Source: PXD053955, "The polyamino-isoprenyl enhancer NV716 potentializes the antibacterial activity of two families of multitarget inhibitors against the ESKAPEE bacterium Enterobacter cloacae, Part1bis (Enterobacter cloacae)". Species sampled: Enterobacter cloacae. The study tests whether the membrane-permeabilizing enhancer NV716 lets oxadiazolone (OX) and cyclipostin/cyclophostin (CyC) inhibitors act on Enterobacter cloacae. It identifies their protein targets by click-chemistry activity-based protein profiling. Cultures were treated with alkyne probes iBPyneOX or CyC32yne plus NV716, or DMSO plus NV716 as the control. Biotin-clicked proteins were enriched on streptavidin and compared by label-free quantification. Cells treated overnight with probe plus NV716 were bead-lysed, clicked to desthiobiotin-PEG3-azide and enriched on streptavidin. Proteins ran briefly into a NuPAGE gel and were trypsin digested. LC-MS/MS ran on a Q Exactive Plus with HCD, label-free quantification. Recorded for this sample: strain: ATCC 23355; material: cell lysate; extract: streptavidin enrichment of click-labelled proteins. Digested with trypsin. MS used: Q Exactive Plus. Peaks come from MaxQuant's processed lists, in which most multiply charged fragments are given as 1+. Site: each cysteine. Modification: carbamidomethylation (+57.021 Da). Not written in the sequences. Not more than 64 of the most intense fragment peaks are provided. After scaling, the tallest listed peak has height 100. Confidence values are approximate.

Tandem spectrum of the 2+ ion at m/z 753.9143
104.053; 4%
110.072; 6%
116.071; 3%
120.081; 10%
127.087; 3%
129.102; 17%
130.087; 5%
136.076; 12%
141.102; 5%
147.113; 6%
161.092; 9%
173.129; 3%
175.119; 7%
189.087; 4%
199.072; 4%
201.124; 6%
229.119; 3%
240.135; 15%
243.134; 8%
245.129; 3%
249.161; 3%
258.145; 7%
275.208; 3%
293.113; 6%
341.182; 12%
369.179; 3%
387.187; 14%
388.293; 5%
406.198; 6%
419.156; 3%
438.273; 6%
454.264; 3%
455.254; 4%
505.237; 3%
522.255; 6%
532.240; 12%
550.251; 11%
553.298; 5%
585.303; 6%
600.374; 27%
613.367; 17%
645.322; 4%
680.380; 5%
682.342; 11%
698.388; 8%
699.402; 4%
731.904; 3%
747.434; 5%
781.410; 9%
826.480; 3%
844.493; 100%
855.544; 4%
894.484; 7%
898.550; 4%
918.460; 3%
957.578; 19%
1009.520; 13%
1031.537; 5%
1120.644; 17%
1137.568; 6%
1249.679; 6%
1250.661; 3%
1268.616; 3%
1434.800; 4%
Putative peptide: GSIEYIPFPDKLK 99%
Modifications: none
Molecular formula: C72H111N15O20
Error: +0.7 ppm
Residues whose order the peaks leave open: G1-I3, P9-D10, K11-L12
Identified fragments: 120.081 (Imm-F); 129.102 (y1-H2O); 130.087 (y1-NH3); 136.076 (Imm-Y); 147.113 (y1); 173.129 (internal SI-CO); 201.124 (internal SI); 240.135 (b3-H2O); 243.134 (internal IE); 245.129 (internal PF); 258.145 (b3); 293.113 (internal EY); 341.182 (internal PDK); 369.179 (b4-H2O); 387.187 (b4); 388.293 (y3); 406.198 (internal IEY); 454.264 (internal PDKL); 522.255 (a5); 532.240 (b5-H2O); 550.251 (b5); 585.303 (internal PFPDK); 600.374 (y5); 645.322 (b6-H2O); 698.388 (internal PFPDKL); 747.434 (y6); 826.480 (y7-H2O); 844.493 (y7); 957.578 (y8); 1120.644 (y9); 1249.679 (y10)